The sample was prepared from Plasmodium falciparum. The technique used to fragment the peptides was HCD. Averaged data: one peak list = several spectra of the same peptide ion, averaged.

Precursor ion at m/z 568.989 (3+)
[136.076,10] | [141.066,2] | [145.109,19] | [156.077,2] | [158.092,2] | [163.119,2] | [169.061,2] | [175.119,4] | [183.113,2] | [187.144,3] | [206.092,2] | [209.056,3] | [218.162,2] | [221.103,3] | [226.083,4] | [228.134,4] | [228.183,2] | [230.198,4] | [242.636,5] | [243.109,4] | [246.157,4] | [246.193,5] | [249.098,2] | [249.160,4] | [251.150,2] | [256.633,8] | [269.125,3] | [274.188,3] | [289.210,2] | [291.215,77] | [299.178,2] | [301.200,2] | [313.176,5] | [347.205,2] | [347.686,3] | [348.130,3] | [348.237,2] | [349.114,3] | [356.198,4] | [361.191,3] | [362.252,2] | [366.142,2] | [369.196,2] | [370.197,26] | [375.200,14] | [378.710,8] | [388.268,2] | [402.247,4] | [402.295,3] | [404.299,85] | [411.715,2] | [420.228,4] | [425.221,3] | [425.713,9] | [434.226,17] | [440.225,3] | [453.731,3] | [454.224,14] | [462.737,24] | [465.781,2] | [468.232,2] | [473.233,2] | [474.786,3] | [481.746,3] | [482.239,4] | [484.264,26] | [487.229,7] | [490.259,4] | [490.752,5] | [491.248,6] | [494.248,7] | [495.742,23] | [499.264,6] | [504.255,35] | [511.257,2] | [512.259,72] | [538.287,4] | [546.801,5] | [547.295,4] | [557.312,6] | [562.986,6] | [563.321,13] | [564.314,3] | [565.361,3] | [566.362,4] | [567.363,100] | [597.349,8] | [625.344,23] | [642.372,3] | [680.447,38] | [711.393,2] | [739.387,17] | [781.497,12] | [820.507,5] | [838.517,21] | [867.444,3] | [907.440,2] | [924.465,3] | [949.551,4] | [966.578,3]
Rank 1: [+144.1021]-TEHLNQGTLYLK[+144.1021] (prob. 0.99)
Bond coverage: 11 of 11 | Stretches of unproven order: none
Marked peaks: 136.076 (immonium Y) | 145.109 (intact tag) | 218.162 (a1) | 228.134 (internal-LN) | 243.109 (internal-NQ) | 246.157 (b1) | 251.150 (internal-HL) | 256.633 (b3^2) | 274.188 (y1-17) | 291.215 (y1) | 313.176 (b4^2) | 347.205 (a2) | 356.198 (internal-LNQ) | 361.191 (b5-18^2) | 370.197 (b5^2) | 375.200 (b2) | 404.299 (y2) | 425.221 (b6-18^2) | 425.713 (b6-17^2) | 434.226 (b6^2) | 453.731 (b7-18^2) | 454.224 (b7-17^2) | 462.737 (b7^2) | 474.786 (y7-18^2) | 484.264 (a3) | 494.248 (b3-18) | 504.255 (b8-18^2) | 512.259 (b3) | 562.986 (precursor-18^3) | 567.363 (y3) | 597.349 (y9^2) | 625.344 (b4) | 680.447 (y4) | 711.393 (a5) | 739.387 (b5) | 781.497 (y5) | 820.507 (y6-18) | 838.517 (y6) | 867.444 (b6) | 907.440 (b7-17) | 924.465 (b7) | 949.551 (y7-17) | 966.578 (y7)